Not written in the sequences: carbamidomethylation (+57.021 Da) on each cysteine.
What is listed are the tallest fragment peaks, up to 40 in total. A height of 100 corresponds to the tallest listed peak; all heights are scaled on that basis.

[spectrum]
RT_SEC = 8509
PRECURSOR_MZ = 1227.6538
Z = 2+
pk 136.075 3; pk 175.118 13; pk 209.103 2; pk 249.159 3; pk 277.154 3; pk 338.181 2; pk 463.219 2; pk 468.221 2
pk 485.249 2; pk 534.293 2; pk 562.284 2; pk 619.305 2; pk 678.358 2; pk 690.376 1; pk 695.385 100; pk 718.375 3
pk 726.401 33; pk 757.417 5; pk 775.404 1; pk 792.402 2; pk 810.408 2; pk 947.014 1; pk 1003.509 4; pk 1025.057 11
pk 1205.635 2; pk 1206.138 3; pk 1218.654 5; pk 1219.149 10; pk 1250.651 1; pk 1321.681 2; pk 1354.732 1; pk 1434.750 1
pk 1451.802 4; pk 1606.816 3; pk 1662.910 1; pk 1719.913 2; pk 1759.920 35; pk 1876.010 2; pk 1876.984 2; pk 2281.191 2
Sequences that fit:
* YLEGVGVIGDIATSIRDPIFYR | 99%
Residues whose order the peaks leave open: Y1-L2, I8-D10, I11-R16, P18-I19
Identified fragments:
  695.385 y(5)
  1759.920 b(17)
  726.401 y(12)^2+
  175.118 y(1)
  1025.057 y(19)^2+
  1219.149 parent-17^2+
  1218.654 parent-18^2+
  1451.802 y(12)
  1003.509 b(10)
  1606.816 y(14)-17
  136.075 Y immonium
  249.159 a(2)
  277.154 b(2)
  718.375 b(7)
  485.249 y(3)
  810.408 y(6)
  1719.913 y(15)-17
  1321.681 y(11)-17
  619.305 b(6)
  463.219 b(4)
  338.181 y(2)
  534.293 a(5)
  562.284 b(5)
  792.402 y(6)-18
  468.221 y(3)-17
  678.358 y(5)-17
  775.404 y(13)-17^2+
  690.376 a(7)
  1250.651 y(10)-17
  947.014 y(17)^2+

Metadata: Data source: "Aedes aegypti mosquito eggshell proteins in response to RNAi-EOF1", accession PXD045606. Source species: Aedes aegypti aegypti. Aedes aegypti females were injected with dsRNA against eggshell organizing factor 1 (EOF1) or a firefly luciferase control, then blood fed. Eggshells from mature follicles were isolated and their proteins compared by proteomics to find proteins changed by EOF1 knockdown. Experimental condition: material: eggshell from mature ovarian follicles; extract: 6 M guanidine hydrochloride extraction, gel band; time: 4 days after blood meal. The peptides result from digestion with trypsin. The data come from Q Exactive Plus.